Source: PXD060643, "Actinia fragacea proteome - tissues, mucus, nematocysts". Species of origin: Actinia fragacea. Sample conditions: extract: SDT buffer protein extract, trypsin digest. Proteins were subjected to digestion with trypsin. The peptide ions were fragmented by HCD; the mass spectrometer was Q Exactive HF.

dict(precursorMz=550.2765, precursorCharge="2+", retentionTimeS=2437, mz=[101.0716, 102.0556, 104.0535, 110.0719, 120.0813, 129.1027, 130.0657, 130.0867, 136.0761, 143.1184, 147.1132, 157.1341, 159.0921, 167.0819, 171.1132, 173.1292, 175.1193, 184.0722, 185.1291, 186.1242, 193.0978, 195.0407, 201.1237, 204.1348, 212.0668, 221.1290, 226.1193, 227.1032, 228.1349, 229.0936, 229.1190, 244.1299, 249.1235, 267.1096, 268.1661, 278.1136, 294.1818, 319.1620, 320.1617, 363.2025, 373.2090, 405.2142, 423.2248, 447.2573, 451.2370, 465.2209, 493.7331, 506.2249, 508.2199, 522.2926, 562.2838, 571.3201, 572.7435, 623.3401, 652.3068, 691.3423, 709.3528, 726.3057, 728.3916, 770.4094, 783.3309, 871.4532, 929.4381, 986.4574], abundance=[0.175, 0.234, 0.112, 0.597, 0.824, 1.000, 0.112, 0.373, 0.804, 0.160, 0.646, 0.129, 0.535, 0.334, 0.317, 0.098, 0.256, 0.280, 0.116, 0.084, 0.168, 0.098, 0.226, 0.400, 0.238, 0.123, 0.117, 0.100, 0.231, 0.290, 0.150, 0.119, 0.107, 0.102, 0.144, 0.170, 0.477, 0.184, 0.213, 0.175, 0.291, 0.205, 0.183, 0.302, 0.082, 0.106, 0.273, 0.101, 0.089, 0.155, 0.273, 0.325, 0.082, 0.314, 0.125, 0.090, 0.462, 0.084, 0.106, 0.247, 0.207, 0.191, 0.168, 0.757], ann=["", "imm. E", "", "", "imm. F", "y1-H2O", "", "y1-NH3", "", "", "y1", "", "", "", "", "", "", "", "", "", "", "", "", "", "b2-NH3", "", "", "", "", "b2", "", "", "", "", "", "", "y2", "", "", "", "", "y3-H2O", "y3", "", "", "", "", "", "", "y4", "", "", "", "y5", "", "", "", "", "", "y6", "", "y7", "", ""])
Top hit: NNTFTVEFK, probability 99%
PTMs: none | Precursor mass error: +3.5 ppm | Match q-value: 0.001 | Measured neutral mass: 1098.538 Da | Order not shown by the fragments: none